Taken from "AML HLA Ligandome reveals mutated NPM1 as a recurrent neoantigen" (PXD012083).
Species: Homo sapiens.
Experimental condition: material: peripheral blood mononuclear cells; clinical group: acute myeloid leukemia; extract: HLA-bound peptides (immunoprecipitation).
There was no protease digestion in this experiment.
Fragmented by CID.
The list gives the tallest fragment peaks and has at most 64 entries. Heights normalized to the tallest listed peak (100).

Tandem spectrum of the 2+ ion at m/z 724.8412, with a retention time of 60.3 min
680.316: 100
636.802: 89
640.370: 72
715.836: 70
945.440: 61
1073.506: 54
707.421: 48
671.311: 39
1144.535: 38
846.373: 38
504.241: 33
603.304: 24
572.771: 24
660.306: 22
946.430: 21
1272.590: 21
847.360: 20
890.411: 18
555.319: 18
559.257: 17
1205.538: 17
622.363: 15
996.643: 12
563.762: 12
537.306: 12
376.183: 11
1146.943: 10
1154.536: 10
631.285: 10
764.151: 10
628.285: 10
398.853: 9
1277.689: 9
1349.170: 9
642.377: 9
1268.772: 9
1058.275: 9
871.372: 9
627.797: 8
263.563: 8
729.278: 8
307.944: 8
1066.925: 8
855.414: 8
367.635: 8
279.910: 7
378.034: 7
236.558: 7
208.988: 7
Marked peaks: 680.32 is b12++, 636.80 is b11++, 715.84 is p-H2O++, 945.44 is b8, 1073.51 is b9, 671.31 is b12-H2O++, 1144.54 is b10, 846.37 is b7, 504.24 is y5, 603.30 is y6, 572.77 is b10++, 660.31 is b5, 1272.59 is b11, 890.41 is y9, 559.26 is b4, 1205.54 is y11, 563.76 is b10-H2O++, 376.18 is y4, 628.29 is b11-NH3++, 627.80 is b11-H2O++
Candidate sequences:
1. SRWETGEVQAQSA, probability 99%
Modifications: none
Theoretical neutral mass: 1447.6692 Da
Explained intensity: 64%
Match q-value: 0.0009
Taxon: Homo sapiens